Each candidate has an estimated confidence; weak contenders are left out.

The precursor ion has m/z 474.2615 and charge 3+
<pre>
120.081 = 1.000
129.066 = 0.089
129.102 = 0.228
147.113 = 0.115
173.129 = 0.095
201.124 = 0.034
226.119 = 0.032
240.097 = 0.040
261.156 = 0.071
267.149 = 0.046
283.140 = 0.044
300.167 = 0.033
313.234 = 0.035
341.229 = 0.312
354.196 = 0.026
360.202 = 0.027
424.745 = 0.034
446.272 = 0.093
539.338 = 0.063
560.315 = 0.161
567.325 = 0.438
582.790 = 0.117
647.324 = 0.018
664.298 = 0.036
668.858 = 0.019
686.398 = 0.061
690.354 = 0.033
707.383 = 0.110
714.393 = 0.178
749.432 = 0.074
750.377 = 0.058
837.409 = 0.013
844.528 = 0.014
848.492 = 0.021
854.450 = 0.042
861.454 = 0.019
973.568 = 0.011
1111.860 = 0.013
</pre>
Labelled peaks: 147.11 y1 +K, 261.16 y2 +N, 446.27 y4 +GK, 560.32 y5 +N, 707.38 y6 +F, 354.20 y6²⁺, 854.45 y7 +F, 341.23 b3 +RAL, 567.33 b5 +PE, 714.39 b6 +F, 861.45 b7 +F, 129.10 y1-H2O, 690.35 y6-NH3, 313.23 a3, 686.40 a6, 300.17 int NGK, 120.08 immonium F
Candidate: RALPEFFNGKNK (confidence 0.99)
Formula: C65H101N19O17 | Theoretical neutral mass: 1419.7623 Da | Precursor mass error: +0.3 ppm | Matched intensity: 77% | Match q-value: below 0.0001 | Neutral mass: 1419.763 Da | Residues the ladder does not order: R1-L3, P4-E5, G9-K10

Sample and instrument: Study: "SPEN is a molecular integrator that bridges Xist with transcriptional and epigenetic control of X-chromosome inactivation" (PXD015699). Organism: Mus musculus. Sample details: material: nuclear extract; extract: GFP-trap immunoprecipitate. Enzyme used for proteolysis: trypsin. Fragment spectra were generated by HCD and measured on Q Exactive HF-X.